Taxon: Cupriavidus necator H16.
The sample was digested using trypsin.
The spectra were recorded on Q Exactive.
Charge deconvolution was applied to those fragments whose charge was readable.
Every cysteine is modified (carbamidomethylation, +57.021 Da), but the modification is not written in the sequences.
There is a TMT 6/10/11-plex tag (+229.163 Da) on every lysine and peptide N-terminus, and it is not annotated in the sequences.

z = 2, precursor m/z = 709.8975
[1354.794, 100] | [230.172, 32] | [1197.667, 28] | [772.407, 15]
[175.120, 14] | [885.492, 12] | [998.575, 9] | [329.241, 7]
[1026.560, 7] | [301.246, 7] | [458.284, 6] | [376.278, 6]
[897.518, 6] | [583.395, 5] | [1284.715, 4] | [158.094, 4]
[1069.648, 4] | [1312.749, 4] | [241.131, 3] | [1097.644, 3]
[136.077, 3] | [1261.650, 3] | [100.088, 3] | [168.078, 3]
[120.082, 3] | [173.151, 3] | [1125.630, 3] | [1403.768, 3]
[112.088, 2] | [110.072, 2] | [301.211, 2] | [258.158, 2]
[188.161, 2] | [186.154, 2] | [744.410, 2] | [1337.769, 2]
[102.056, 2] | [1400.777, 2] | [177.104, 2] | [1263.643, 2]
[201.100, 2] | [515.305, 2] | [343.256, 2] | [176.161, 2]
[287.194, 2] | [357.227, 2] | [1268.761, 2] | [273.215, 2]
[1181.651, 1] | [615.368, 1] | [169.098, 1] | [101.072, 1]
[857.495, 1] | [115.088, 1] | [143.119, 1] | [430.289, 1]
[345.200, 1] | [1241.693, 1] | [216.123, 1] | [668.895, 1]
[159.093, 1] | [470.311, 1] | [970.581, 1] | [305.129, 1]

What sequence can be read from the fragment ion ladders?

With a charge of 2+, the precursor at m/z 709.8975 amounts to 1417.780 Da as a neutral molecule.

The b-ion series, read from the N-terminus, with a start of 1.007 (one proton):
b1 329.241: +328.234 = V with the terminal +229.16
b2 458.284: +129.043 = E
b3 515.305: +57.021 = G
b5 772.407: +257.102 = a gap (could be A + W, or C(+57.02) + P, or E + Q, in either order)
b6 885.492: +113.085 = L/I
b7 998.575: +113.083 = L/I
b8 1097.644: +99.069 = V
Going from the last b ion to the whole peptide (MH+ minus water): 303.13 = a gap (could be M(+15.99) + R, in either order)

Reading, N- to C-terminus: VEG<gap 257.102>LLV<gap 303.13> (unresolved stretches are given as masses). L stands for leucine or isoleucine, which have the same mass.

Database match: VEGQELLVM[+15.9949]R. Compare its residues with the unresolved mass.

Gap 257.102 -> QE (257.101)
Gap 303.13 -> M[+15.9949]R (303.137)
Calculated mass 1417.780 Da; observed 1417.780 Da.

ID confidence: almost certain
What each peak is: 101.072 Q immonium | 102.056 E immonium | 112.088 R-NH3 immonium | 158.094 y1-NH3 | 175.120 y1 | 230.172 cleaved tag | 258.158 y2-CH4SO | 301.246 a1 | 305.129 y2-NH3 | 329.241 b1 | 357.227 y3-CH4SO | 430.289 a2 | 458.284 b2 | 470.311 y4-CH4SO | 515.305 b3 | 583.395 y5-CH4SO | 744.410 a5 | 772.407 b5 | 857.495 a6 | 885.492 b6 | 897.518 y8-CH4SO | 970.581 a7 | 998.575 b7 | 1026.560 y9-CH4SO | 1069.648 a8 | 1097.644 b8